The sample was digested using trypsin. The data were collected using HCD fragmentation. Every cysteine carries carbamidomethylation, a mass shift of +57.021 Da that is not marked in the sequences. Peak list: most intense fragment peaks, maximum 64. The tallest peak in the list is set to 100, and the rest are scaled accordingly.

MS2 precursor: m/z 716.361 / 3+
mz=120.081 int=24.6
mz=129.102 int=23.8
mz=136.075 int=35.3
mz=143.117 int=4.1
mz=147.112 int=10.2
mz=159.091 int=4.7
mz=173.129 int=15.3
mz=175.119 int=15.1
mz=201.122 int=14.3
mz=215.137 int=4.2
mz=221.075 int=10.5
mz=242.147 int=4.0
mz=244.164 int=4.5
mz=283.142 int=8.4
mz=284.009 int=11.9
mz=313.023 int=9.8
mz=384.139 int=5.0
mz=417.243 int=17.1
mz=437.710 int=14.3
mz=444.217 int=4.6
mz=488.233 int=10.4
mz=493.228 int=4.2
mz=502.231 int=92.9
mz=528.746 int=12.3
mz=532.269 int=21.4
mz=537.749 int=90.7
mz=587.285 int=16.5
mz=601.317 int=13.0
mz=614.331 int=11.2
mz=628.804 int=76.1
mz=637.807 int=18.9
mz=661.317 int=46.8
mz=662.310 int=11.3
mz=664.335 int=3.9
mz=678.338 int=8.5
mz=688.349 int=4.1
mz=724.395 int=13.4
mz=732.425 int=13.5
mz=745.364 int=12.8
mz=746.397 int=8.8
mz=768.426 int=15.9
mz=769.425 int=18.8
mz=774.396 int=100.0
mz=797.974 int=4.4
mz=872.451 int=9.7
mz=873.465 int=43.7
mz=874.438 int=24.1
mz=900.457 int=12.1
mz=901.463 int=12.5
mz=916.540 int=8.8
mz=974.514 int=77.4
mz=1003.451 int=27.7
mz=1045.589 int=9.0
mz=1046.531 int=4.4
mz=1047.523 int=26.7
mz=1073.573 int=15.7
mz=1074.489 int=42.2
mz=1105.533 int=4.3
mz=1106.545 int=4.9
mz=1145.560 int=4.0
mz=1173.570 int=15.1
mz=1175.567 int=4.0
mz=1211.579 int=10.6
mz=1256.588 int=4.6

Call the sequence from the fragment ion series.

From precursor m/z 716.361 and charge 3+, the neutral mass comes to 2146.061 Da.

The y series is read from the C-terminus and starts from water plus a proton (19.018):
y1 175.119: +156.101 = R
y3 417.243: +242.124 = a gap that may be E + L/I, or K + N (this step gives no order)
y4 532.269: +115.026 = D
y5 661.317: +129.048 = E
y6 774.396: +113.079 = L/I
y7 873.465: +99.069 = V
y8 974.514: +101.049 = T
y9 1073.573: +99.059 = V
From the last y ion to the intact peptide (MH+): 1073.50 = a gap, left open

The b series goes from the N-terminus, and its starting value is a proton (1.007):
b? 601.317: +600.310 = a gap, left open
b? 688.349: +87.032 = S
b? 745.364: +57.015 = G
b? 1003.451: +258.087 = tentatively E + E
b? 1074.489: +71.038 = A
b? 1173.570: +99.081 = V

Sequence with mass gaps: <gap 600.310>SG<gap 258.087>AVTVLED<gap 242.124>R. L is written for L/I.

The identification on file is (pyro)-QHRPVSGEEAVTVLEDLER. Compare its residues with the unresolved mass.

600.310 = (pyro)-QHRPV (calculated 600.313)
258.087 = EE (calculated 258.085)
242.124 = LE (calculated 242.127)
Total: 2146.065 Da calculated, 2146.061 Da from the precursor.

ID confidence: 0.99
Peak identities: 774.396 -> y6, 502.231 -> b9++, 537.749 -> b10++, 974.514 -> y8, 628.804 -> b12-H2O++, 661.317 -> y5, 873.465 -> y7, 1074.489 -> b10, 1003.451 -> b9, 532.269 -> y4, 637.807 -> b12++, 417.243 -> y3, 587.285 -> b11++, 1073.573 -> y9, 173.129 -> VT-CO internal, 175.119 -> y1, 1173.570 -> b11, 437.710 -> b8++, 201.122 -> VT internal, 601.317 -> b5, 745.364 -> b7, 528.746 -> b10-H2O++, 678.338 -> b13-H2O++, 1256.588 -> b12-H2O, 493.228 -> b9-H2O++, 688.349 -> b6, 1145.560 -> a11